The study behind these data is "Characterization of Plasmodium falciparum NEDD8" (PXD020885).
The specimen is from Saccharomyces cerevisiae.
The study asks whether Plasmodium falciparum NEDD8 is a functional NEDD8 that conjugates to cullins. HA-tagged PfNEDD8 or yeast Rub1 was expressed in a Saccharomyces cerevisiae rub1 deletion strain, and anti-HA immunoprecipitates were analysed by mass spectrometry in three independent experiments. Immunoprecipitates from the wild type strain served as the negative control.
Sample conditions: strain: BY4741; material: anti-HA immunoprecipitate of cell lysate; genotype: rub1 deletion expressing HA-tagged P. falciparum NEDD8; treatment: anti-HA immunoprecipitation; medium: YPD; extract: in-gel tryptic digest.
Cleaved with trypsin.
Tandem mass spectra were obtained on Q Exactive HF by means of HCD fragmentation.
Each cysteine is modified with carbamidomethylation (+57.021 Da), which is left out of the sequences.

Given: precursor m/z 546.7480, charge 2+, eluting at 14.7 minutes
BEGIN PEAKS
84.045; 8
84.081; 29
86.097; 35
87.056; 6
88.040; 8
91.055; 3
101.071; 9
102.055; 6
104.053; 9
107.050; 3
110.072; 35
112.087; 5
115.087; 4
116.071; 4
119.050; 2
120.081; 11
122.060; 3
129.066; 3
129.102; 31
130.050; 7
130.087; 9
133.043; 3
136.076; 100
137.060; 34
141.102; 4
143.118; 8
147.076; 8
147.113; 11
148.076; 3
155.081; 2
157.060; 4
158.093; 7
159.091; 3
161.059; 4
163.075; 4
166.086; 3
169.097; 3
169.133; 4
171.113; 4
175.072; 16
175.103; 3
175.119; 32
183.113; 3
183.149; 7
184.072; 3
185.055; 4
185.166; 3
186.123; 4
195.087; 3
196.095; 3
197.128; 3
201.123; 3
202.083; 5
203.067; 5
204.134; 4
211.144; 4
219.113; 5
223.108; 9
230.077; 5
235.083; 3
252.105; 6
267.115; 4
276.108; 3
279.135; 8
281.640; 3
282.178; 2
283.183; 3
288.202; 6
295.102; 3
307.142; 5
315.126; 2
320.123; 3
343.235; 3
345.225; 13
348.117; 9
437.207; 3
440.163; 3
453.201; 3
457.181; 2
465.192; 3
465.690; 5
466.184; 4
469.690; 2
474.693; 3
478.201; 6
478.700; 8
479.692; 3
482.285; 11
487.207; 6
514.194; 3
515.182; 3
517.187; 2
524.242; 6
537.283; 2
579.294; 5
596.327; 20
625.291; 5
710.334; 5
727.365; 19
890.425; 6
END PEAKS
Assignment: DSYMNHGLR, firm
Molecular formula: C45H69N15O15S | Theoretical neutral mass: 1091.4818 Da | Matched intensity: 48% | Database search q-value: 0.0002 | Source protein: Phosphatidylethanolamine N-methyltransferase (CHO2, P05374) | Position in protein: 720-728 | Protein's organism: Saccharomyces cerevisiae
Identified fragments:
86.097  immonium L/I
87.056  immonium N
88.040  a1
104.053  immonium M
110.072  immonium H
112.087  immonium R-NH3
136.076  immonium Y
143.118  internal-GL-CO
158.093  y1-NH3
171.113  internal-GL
175.072  a2
175.119  y1
185.055  b2-H2O
195.087  internal-HG
203.067  b2
288.202  y2
345.225  y3
348.117  b3-H2O
437.207  y7-NH3^2
482.285  y4
579.294  y5-NH3
596.327  y5
710.334  y6-NH3
727.365  y6
890.425  y7